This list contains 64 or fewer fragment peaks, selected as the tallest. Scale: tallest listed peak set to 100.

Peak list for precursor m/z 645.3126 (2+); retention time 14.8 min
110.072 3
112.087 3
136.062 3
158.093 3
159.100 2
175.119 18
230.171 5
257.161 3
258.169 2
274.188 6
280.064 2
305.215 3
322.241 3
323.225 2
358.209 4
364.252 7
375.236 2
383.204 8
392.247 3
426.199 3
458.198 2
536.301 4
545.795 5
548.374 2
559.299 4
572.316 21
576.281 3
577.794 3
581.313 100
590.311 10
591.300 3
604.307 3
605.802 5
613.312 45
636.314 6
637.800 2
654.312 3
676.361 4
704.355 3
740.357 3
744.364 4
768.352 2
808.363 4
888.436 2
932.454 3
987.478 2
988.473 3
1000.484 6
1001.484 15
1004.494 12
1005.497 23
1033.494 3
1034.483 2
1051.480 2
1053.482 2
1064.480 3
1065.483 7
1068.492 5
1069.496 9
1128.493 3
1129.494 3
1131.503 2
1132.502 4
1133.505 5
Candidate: (+304.21)-SM(+15.99)DNM(+15.99)TVR - 90%
Modifications: a TMTpro tag on the N-terminus, oxidation on M2 and oxidation on M5 | Elemental formula: C44[13C]7H89N13[15N]2O19S2 | Intensity explained: 33% | Bonds covered: 6 of 7 | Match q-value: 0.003 | Protein: Adrenodoxin, mitochondrial (FDX1, P10109) | Protein positions: 159-166 | Order not shown by the fragments: M2-D3
Fragment annotation: 175.119 -> y1, 274.188 -> y2, 375.236 -> y3, 636.314 -> y5, 392.247 -> b1, 654.312 -> b3, 768.352 -> b4, 158.093 -> y1-17, 257.161 -> y2-17, 358.209 -> y3-17, 572.316 -> y5-64, 590.311 -> b3-64, 704.355 -> b4-64, 364.252 -> a1, 740.357 -> a4, 613.312 -> prec-64(2+), 112.087 -> immonium R-17, 305.215 -> cleaved tag

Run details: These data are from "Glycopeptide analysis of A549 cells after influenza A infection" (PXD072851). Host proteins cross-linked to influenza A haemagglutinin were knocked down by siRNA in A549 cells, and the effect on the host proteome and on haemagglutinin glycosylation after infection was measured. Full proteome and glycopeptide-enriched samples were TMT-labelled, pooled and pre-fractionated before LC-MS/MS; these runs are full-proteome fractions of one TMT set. Experimental condition: organism: Homo sapiens; influenza A virus; strain: A549; material: cells; fraction: F13. The protein sample was treated with trypsin for digestion. Fragmented by HCD.